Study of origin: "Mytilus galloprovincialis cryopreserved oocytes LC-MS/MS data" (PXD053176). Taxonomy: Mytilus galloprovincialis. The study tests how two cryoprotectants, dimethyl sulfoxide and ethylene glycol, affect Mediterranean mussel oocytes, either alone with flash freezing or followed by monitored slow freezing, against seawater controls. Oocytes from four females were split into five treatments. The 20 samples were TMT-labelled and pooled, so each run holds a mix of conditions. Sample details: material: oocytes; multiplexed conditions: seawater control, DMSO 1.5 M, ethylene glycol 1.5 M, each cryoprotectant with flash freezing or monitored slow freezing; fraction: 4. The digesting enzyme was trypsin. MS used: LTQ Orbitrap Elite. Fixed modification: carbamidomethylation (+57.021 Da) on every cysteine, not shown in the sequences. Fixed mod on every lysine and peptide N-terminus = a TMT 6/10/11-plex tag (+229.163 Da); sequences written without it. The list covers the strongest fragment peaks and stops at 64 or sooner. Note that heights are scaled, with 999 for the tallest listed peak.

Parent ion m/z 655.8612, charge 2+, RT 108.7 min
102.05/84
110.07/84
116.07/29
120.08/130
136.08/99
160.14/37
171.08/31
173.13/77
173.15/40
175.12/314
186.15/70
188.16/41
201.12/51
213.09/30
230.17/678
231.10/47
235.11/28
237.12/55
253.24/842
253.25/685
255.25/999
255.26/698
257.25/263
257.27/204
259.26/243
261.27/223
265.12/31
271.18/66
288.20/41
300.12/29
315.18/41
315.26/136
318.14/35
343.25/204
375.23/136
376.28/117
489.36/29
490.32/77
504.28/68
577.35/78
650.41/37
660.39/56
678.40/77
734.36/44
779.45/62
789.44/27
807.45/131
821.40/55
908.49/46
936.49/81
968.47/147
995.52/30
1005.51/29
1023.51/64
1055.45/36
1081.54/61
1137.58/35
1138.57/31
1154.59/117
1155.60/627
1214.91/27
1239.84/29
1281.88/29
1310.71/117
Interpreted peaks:
y1: 175.12
y2: 288.20
y3: 375.23
y4: 504.28
y6: 734.36
y7: 821.40
y8: 968.47
b1: 343.25
b2: 490.32
b3: 577.35
b4: 678.40
b5: 807.45
b6: 936.49
b7: 1023.51
y2-NH3: 271.18
b4-H2O: 660.39
b5-H2O: 789.44
b7-H2O: 1005.51
a1: 315.26
a4: 650.41
a5: 779.45
a6: 908.49
a7: 995.52
precursor: 1310.71
imm E: 102.05
imm F: 120.08
tag ion: 230.17
Match: LFSTEESIR
Estimated confidence: 99%
Precursor mass error: -0.2 ppm
Observed mass: 1309.708 Da
Order not fixed by the main ion series: none